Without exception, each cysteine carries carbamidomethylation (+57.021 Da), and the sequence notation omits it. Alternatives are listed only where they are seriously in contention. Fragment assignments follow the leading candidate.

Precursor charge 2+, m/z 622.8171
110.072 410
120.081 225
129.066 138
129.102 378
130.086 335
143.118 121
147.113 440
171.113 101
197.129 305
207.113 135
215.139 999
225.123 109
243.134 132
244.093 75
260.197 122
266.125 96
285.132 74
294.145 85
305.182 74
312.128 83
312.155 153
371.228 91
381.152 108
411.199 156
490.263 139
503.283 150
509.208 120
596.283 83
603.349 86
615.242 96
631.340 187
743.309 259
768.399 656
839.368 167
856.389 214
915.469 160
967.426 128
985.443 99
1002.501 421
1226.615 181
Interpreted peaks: 147.113 is y1+; 260.197 is y2+; 503.283 is y4+; 631.340 is y5+; 768.399 is y6+; 915.469 is y7+; 1002.501 is y8+; 243.134 is b2+; 985.443 is b8+; 129.102 is y1-H2O+; 130.086 is y1-NH3+; 371.228 is y3-NH3+; 225.123 is b2-H2O+; 312.155 is b3-H2O+; 596.283 is b5-H2O+; 839.368 is b7-H2O+; 967.426 is b8-H2O+; 215.139 is a2+; 244.093 is int(QD); 266.125 is int(HQ); 381.152 is int(HQD); 509.208 is int(HQDQ); 110.072 is imm(H); 120.081 is imm(F)
First choice: EISFHQDQIK
Confidence in the match: firm, 99%
PTMs: none | Calculated monoisotopic mass: 1243.6197 Da | Neutral mass: 1243.620 Da | Stretches of unproven order: E1-I2, D7-Q8

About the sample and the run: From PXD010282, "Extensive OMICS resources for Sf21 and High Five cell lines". Organisms in this study: Spodoptera frugiperda and Trichoplusia ni. Cleavage enzyme: trypsin. Where isotope peaks gave a fragment's charge, it was converted to its singly charged m/z.